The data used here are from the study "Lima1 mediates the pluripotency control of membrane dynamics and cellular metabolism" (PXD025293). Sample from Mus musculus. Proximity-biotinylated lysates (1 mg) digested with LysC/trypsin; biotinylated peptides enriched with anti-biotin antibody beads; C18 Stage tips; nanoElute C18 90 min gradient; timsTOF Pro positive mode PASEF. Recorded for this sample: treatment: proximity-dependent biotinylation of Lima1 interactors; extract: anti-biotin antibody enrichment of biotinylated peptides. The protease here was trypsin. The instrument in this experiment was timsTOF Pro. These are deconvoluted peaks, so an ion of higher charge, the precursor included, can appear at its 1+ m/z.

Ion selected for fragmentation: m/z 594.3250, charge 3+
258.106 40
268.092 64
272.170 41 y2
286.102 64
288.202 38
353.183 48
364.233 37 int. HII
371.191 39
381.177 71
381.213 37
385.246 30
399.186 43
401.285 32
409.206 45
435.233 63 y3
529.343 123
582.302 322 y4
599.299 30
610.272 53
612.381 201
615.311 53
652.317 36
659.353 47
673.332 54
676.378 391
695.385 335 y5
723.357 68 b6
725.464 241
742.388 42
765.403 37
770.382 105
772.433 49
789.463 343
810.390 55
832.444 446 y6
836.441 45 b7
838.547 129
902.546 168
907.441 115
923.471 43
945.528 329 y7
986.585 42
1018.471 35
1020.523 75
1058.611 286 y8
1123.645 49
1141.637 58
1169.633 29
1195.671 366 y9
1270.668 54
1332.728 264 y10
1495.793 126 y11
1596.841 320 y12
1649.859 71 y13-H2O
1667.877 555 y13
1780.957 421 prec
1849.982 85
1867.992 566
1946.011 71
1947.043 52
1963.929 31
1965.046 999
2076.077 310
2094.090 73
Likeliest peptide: LATYHHIIHLFYPR 99%
Formula: C87H125N23O18; Theoretical neutral mass: 1779.9573 Da; Precursor mass error: -2.3 ppm; Backbone bonds with an ion: 12 of 13; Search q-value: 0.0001; Observed mass: 1779.953 Da; Specificity: one end was not made by the enzyme; Order taken from the database: P13-R14